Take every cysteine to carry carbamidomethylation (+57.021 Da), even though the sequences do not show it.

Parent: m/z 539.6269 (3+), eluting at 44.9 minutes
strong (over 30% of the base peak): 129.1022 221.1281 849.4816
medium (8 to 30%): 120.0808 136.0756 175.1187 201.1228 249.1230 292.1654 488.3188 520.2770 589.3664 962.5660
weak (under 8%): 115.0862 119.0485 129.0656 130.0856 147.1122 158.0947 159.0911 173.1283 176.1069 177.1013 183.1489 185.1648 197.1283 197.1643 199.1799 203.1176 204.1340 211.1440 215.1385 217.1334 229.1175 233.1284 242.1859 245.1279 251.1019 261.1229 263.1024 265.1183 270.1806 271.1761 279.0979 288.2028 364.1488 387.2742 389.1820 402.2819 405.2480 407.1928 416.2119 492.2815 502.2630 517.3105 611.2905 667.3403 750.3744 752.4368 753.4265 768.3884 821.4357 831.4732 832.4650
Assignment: TFDYKIPYTTVLR [secure, 99%]
Formula: C77H117N17O21 | Intensity explained: 70% | Backbone bonds with an ion: 10 of 12 | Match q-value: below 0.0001 | Taxon: Homo sapiens | Precursor neutral mass: 1615.859 Da
Peak identities: a2 221.1281, y7 849.4816, immonium F 120.0808, immonium Y 136.0756, y5 589.3664, internal DYKI 520.2770, y4 488.3188, b2 249.1230, y8 962.5660, y1 175.1187, internal TV 201.1228, internal YK 292.1654, b3 364.1488, y6 752.4368, internal DY-CO 251.1019, internal DYK 407.1928, internal PY-CO 233.1284, y2 288.2028, b6 768.3884, internal YKI 405.2480, y3 387.2742, y7-H2O 831.4732, internal IP-CO 183.1489, internal YT 265.1183, internal FD 263.1024, internal TV-CO 173.1283, internal PY 261.1229, y2-NH3 271.1761, y1-NH3 158.0947, internal KI 242.1859, internal DY 279.0979, b6-H2O 750.3744, internal IP 211.1440

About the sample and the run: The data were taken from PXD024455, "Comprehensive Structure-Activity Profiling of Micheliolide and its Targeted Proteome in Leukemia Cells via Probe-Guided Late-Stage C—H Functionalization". The origin of the sample is Homo sapiens. Experimental condition: strain: M9-ENL1; material: cell lysate; extract: neutravidin pull-down with biotinylated micheliolide probe. Protease for the digest: trypsin. Fragment spectra were generated by HCD and measured on Q Exactive Plus.